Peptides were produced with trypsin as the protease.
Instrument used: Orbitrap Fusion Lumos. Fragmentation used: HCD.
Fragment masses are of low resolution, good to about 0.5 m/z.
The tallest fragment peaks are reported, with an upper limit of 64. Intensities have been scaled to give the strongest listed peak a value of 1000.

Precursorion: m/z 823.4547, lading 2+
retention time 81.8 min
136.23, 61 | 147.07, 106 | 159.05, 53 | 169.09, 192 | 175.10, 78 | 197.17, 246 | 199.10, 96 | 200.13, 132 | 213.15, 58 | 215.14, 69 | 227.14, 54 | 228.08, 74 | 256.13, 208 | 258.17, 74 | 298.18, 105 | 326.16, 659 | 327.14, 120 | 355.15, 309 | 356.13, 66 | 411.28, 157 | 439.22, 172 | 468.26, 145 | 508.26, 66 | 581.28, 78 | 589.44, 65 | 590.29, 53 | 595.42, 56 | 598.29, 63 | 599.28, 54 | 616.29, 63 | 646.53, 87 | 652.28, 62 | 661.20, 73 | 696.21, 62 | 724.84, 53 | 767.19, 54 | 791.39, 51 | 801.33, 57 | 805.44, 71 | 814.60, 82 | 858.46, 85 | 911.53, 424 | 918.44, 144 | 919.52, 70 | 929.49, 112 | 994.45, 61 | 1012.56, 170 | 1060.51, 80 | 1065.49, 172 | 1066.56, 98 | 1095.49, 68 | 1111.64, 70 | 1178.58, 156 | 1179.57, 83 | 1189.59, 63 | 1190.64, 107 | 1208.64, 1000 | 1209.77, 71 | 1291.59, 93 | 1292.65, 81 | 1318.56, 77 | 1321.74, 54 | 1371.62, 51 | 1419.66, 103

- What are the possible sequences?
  {"LLQLRC(cam)LPVARC(triox)R": 0.90}

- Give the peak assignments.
  175.10 (y1) | 199.10 (a2) | 227.14 (b2) | 326.16 (y2) | 355.15 (b3) | 356.13 (b3 13C) | 468.26 (b4) | 646.53 (y10^2) | 652.28 (y5) | 814.60 (parent-H2O^2) | 994.45 (b8) | 1178.58 (y9) | 1179.57 (y9 13C) | 1291.59 (y10) | 1292.65 (y10 13C) | 1419.66 (y11)

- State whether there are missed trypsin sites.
  2, after R5 and R11.